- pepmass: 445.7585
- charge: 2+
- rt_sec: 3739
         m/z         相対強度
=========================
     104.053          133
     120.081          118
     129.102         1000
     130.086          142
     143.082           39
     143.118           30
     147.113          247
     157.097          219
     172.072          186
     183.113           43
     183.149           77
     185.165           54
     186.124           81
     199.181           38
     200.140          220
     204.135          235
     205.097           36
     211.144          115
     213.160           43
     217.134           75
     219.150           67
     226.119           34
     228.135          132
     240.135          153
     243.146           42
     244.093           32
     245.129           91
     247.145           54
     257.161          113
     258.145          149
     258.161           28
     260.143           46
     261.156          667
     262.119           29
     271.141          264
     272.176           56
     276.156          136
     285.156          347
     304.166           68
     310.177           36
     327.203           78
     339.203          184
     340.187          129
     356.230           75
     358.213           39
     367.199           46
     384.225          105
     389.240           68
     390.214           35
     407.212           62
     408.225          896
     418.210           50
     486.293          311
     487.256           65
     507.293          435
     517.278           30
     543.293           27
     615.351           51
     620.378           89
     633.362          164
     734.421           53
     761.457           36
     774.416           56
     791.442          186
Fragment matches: y1 +K = 147.11, y2 +G = 204.14, y3 +G = 261.16, y4 +F = 408.23, y5 +V = 507.29, y6 +I = 620.38, y7 +N = 734.42, y8 +G = 791.44, b2 +VG = 157.10, b3 +N = 271.14, b4 +I = 384.23, y1-NH3 = 130.09, y2-H2O = 186.12, y4-H2O = 390.21, y8-NH3 = 774.42, b4-NH3 = 367.20, a2 = 129.10, a3 = 243.15, a4 = 356.23, internal-GN = 172.07, internal-IV-CO = 185.17, internal-NI-CO = 200.14, internal-FG = 205.10, internal-IV = 213.16, internal-VF-CO = 219.15, internal-NI = 228.14, internal-VF = 247.15, internal-FGG = 262.12, internal-GNI = 285.16, internal-VFG = 304.17, internal-NIV = 327.20, F immonium = 120.08
Call: VGNIVFGGK
Probability correct: 99%
Next best: none in contention
Elemental formula: C41H67N11O11
Theoretical neutral mass: 889.5022 Da
Intensity explained: 71%
Cleavages seen: 8 of 8
Measured neutral mass: 889.502 Da
Stretches of unproven order: none
Probable co-eluting peptide: MKFPLEK, 2+, precursor 446.75. Ions: b2 = 260.14, y2 = 276.16, y3 = 389.24, b3 = 407.21, y4 = 486.29, y5 = 633.36, y6 = 761.46

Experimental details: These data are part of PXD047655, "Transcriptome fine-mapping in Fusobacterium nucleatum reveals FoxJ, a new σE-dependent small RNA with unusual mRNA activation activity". Species: Fusobacterium nucleatum subsp. nucleatum ATCC 23726. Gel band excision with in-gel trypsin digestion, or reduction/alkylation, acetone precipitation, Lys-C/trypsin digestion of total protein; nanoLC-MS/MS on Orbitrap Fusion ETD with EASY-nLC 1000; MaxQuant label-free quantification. Conditions of this sample: strain: ATCC 23726; material: cells; genome: NZ_CP028109.1. Digestion protease: trypsin. MS/MS on Orbitrap Fusion, fragmentation by HCD.